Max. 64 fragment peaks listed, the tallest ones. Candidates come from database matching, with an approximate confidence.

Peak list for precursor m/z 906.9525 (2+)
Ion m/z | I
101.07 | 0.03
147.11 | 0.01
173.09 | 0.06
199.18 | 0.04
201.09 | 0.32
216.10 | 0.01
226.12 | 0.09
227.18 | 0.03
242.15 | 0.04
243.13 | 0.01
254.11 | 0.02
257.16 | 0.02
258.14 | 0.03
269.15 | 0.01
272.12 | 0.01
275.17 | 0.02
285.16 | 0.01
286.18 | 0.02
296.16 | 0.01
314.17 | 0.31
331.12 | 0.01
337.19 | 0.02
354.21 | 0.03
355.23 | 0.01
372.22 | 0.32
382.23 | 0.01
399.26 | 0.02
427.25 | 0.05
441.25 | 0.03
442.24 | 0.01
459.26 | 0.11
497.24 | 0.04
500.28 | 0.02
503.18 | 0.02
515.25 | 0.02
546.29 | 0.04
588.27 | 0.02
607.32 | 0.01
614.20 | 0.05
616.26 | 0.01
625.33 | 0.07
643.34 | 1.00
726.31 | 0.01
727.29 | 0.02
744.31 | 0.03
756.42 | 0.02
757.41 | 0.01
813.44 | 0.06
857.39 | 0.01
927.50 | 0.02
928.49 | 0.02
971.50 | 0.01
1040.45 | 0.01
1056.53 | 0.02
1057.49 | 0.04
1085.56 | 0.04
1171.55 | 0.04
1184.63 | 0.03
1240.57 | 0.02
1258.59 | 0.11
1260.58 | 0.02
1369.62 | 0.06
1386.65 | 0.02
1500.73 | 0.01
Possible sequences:
1. AELLQSDENGIPSSPQK | 99%
Modifications: none | Elemental formula: C76H125N21O30 | Mass error: +0.2 ppm | Order not shown by the fragments: A1-E2, E8-N9
Assignments:
101.07 → imm(Q)
147.11 → y1
173.09 → a2
199.18 → int(LL-CO)
201.09 → b2
216.10 → int(QS)
226.12 → int(PQ)
227.18 → int(LL)
242.15 → int(LQ)
243.13 → int(EL)
254.11 → int(PSS-H2O)
257.16 → y2-H2O
258.14 → y2-NH3
272.12 → int(PSS)
275.17 → y2
285.16 → int(NGI)
286.18 → a3
296.16 → b3-H2O
314.17 → b3
331.12 → int(QSD)
354.21 → y3-H2O
355.23 → int(LLQ)
372.22 → y3
399.26 → a4
427.25 → b4
441.25 → y4-H2O
459.26 → y4
497.24 → int(PSSPQ)
546.29 → y5
643.34 → y6
756.42 → y7
813.44 → y8
1040.45 → b10-NH3
1056.53 → y10
1171.55 → y11
1240.57 → y12-H2O
1258.59 → y12
1369.62 → y13-NH3
1386.65 → y13

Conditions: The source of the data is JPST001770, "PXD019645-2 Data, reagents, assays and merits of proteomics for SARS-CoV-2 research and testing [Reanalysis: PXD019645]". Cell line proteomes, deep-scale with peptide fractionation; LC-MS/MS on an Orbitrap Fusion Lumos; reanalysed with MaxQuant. Protein digestion was performed with trypsin. Source instrument: Orbitrap Fusion Lumos.